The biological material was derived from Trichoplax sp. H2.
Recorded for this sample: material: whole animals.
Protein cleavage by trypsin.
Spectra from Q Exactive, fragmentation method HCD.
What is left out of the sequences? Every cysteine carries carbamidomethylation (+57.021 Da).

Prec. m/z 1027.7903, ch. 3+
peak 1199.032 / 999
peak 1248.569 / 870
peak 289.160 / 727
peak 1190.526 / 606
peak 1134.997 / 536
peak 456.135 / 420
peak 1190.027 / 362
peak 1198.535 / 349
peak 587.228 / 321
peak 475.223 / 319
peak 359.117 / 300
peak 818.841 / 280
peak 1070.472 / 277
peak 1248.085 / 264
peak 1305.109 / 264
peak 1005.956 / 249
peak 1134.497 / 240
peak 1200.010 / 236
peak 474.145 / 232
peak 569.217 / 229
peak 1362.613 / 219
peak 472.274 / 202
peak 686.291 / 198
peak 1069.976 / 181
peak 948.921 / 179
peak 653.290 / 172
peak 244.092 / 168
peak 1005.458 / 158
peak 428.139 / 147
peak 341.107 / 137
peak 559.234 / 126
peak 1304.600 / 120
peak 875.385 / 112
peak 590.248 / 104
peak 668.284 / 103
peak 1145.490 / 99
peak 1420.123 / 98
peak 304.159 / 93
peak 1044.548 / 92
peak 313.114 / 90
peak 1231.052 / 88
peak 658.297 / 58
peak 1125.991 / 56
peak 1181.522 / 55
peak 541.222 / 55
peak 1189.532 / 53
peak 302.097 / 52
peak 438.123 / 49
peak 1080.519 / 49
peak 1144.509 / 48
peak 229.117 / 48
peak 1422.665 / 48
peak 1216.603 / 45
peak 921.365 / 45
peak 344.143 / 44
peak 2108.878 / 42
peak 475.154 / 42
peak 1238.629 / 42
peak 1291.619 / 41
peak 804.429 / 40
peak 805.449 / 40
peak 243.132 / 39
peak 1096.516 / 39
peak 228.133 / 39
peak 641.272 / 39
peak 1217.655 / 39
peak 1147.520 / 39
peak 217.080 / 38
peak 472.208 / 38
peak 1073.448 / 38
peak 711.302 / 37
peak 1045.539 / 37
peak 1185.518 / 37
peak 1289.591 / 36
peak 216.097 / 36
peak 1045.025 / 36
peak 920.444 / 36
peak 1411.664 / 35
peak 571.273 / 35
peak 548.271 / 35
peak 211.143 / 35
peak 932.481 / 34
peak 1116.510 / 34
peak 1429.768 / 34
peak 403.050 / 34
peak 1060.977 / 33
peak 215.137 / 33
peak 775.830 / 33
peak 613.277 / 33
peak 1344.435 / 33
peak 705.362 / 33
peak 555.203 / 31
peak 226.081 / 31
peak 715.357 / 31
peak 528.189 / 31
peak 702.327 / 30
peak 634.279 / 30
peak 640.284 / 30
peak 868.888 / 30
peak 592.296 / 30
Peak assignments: 289.160 [y2], 475.223 [y4], 590.248 [y5], 921.365 [y8], 653.290 [y11^2+], 818.841 [y14^2+], 875.385 [y15^2+], 948.921 [y16^2+], 1005.458 [y17^2+], 1069.976 [y18^2+], 1134.497 [y19^2+], 1198.535 [y20^2+], 1304.600 [y22^2+], 244.092 [b3], 359.117 [b4], 474.145 [b5], 587.228 [b6], 686.291 [b7], 1185.518 [b11], 1116.510 [b20^2+], 1060.977 [y18-H2O^2+], 1125.991 [y19-NH3^2+], 1189.532 [y20-H2O^2+], 1190.027 [y20-NH3^2+], 226.081 [b3-H2O], 341.107 [b4-H2O], 456.135 [b5-H2O], 569.217 [b6-H2O], 668.284 [b7-H2O], 216.097 [a3], 559.234 [a6], 658.297 [a7], 215.137 [internal-EL-CO], 217.080 [internal-SE], 228.133 [internal-VQ], 229.117 [internal-DL], 243.132 [internal-EL], 302.097 [internal-ADD], 344.143 [internal-DDL], 1005.956 [y17^2+ 13C], 1070.472 [y18^2+ 13C], 1134.997 [y19^2+ 13C], 1190.526 [y20-NH3^2+ 13C], 1305.109 [y22^2+ 13C]
Proposed sequence: N(deam)GADDLVQEELFISEDIRDAMEDADNR
Conf.: very strong
Formula: C126H197N35O53S; Calculated monoisotopic mass: 3080.3517 Da; Mass error: -0.8 ppm; Matched intensity: 61%; Cleavages seen: 17 of 26; Protein match: Spectrin beta chain (TRIADDRAFT_32414, B3SAT8); Residues the ladder does not order: N1-A3, S14-D16, I17-D19, M21-E22, A24-D25, N26-R27